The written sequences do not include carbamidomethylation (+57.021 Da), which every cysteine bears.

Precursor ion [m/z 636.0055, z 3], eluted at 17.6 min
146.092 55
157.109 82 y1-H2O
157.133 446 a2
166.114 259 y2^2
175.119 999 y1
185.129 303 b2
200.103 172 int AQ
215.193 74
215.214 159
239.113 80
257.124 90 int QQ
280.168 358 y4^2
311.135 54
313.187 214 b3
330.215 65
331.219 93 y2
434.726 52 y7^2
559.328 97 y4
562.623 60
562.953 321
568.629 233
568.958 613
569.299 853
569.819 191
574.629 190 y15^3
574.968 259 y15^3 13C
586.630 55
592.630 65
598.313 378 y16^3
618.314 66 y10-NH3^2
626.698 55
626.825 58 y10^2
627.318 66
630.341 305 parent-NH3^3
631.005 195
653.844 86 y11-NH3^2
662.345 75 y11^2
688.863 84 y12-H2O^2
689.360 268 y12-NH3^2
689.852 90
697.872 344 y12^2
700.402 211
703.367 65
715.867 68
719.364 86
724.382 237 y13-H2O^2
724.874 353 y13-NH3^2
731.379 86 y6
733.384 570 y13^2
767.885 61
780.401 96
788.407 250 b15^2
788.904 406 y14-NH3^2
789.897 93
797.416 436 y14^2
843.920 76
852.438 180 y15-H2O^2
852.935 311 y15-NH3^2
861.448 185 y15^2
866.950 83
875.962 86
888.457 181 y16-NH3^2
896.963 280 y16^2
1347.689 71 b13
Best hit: LAQQAAADRIHGDVERR
Conf.: almost certain
Lower-ranked matches: -
Modifications: none
Chemical formula: C78H132N30O26
Calculated monoisotopic mass: 1904.9929 Da
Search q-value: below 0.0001
From protein: ATP synthase subunit delta (atpH, Q0RDB1)
Residues: 176-192
Taxon: Frankia alni
Observed mass: 1904.995 Da
Order taken from the database: D8-I10, G12-D13, V14-E15

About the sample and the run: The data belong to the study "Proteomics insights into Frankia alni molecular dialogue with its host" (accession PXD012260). Species sampled: Frankia alni ACN14a. Conditions of this sample: strain: ACN14a. Digestion was done with trypsin. The experiment used Q Exactive as its mass spectrometer.